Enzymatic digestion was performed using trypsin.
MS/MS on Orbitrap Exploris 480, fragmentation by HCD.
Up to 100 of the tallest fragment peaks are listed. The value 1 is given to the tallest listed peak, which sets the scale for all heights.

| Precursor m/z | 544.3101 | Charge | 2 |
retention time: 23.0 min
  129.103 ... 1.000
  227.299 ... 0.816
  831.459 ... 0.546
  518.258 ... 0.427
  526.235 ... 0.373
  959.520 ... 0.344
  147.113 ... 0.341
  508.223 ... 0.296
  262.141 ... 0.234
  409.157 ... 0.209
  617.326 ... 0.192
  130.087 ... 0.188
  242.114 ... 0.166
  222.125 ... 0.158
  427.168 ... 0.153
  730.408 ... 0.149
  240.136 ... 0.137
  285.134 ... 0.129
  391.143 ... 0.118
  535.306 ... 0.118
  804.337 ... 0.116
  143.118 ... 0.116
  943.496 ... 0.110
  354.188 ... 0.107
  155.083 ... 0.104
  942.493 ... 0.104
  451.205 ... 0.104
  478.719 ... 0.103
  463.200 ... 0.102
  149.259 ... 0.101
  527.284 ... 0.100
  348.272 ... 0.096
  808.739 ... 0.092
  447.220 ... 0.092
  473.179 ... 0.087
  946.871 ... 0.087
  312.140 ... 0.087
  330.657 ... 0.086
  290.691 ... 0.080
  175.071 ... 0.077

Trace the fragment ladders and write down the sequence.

From precursor m/z 544.3101 and charge 2+, the neutral mass comes to 1086.606 Da.

y series, read from the C-terminus, starting from water plus a proton (19.018):
y1 147.113: +128.095 = K
y2 262.141: +115.028 = D
y4 447.220: +185.079 = maybe A + N, or G + Q; order not shown
y5 518.258: +71.038 = A
y6 617.326: +99.068 = V
y7 730.408: +113.082 = L/I
y8 831.459: +101.051 = T
y9 959.520: +128.061 = Q
How far from the last y ion to MH+? 128.09 = K

What the steps support is KQTLVA[185.079]DK; they leave the rest open. L is written for L/I.

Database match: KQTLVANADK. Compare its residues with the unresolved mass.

The gap of 185.079 is NA, calculated 185.080.
Total: 1086.603 Da calculated, 1086.606 Da from the precursor.

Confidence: 0.99
Matched peaks:
* 129.103 = y1-18
* 130.087 = y1-17
* 147.113 = y1
* 240.136 = b2-17
* 262.141 = y2
* 447.220 = y4
* 518.258 = y5
* 535.306 = precursor-18^2
* 617.326 = y6
* 730.408 = y7
* 831.459 = y8
* 942.493 = y9-17
* 943.496 = y9-17 13C
* 959.520 = y9